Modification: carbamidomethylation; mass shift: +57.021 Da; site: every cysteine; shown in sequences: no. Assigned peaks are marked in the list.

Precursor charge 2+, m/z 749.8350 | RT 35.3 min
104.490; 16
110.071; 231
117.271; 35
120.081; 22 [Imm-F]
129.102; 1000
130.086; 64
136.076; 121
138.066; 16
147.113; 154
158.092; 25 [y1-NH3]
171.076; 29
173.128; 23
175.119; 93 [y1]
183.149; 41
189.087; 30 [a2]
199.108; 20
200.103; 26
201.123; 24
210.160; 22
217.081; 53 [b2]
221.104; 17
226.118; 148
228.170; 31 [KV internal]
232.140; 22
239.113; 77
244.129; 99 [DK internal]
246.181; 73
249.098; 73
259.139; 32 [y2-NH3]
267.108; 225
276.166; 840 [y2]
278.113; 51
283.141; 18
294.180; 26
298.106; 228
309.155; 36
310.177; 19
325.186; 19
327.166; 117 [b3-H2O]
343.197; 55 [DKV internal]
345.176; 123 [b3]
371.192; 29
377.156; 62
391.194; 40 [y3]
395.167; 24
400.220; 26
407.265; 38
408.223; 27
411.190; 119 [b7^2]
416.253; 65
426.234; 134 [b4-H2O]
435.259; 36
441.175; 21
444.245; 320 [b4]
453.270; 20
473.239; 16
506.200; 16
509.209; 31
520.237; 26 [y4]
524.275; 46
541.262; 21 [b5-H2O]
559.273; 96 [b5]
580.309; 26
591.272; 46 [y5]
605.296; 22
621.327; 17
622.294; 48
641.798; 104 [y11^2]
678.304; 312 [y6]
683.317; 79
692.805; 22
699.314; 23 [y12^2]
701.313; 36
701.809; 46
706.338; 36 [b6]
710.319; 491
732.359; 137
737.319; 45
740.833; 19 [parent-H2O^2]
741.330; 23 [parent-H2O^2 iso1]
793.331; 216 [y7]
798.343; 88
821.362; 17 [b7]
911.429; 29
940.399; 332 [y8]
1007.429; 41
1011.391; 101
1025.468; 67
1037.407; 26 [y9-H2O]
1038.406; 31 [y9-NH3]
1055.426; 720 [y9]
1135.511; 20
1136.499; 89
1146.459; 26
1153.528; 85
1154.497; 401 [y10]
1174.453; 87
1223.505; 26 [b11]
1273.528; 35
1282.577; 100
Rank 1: TDKVDFDSAEDTR 0.99
Elemental formula: C61H95N17O27; Monoisotopic mass: 1497.6583 Da; Mass error: -1.9 ppm; Bonds covered: 12 of 12; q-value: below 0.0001; Source protein: DENN domain-containing protein 4C (DENND4C, Q5VZ89); Position in protein: 661-673; Measured neutral mass: 1497.655 Da

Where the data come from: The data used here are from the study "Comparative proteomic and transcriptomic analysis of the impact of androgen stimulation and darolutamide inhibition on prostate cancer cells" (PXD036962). The biological source of the sample is Homo sapiens. For digestion, trypsin was used. How were the spectra acquired? On Q Exactive Plus, using HCD.